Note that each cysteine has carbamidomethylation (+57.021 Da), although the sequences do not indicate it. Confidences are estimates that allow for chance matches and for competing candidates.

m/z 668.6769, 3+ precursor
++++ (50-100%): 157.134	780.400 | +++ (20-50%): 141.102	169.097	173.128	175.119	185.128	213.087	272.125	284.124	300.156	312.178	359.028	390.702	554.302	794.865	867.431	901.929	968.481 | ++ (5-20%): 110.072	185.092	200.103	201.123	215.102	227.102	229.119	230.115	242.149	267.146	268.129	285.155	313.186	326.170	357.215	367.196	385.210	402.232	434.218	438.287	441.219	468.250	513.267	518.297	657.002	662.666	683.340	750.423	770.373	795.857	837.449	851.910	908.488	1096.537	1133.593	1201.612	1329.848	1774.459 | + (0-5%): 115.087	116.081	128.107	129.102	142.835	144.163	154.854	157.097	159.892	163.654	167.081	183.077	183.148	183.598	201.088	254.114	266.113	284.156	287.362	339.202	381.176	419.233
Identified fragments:
- 110.072: imm H
- 141.102: internal PA-CO
- 157.097: internal PS-CO
- 157.134: a2
- 167.081: internal PS-H2O
- 169.097: internal PA
- 175.119: y1
- 185.092: internal PS
- 185.128: b2
- 200.103: internal AQ
- 227.102: internal PE
- 230.115: internal QT
- 312.178: y2
- 390.702: y6(2+)
- 419.233: b9(2+)
- 434.218: y7(2+)
- 438.287: b4
- 441.219: y3
- 554.302: y4
- 662.666: p-H2O(3+)
- 683.340: y5
- 750.423: b8
- 780.400: y6
- 837.449: b9
- 867.431: y7
- 901.929: y17-NH3(2+)
- 908.488: b10
- 968.481: y8
- 1096.537: y9
Candidates: {"LARPSPAGSAQTSPELEHR": "good, 90%"}
Mass error: -4.8 ppm; Explained intensity: 58%; Source protein: Transmembrane protein 266 (TMEM266, Q2M3C6); Location: 455-473; Species: Homo sapiens; Precursor neutral mass: 2003.009 Da

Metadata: Sample source (organism): Homo sapiens. Fragmented by HCD.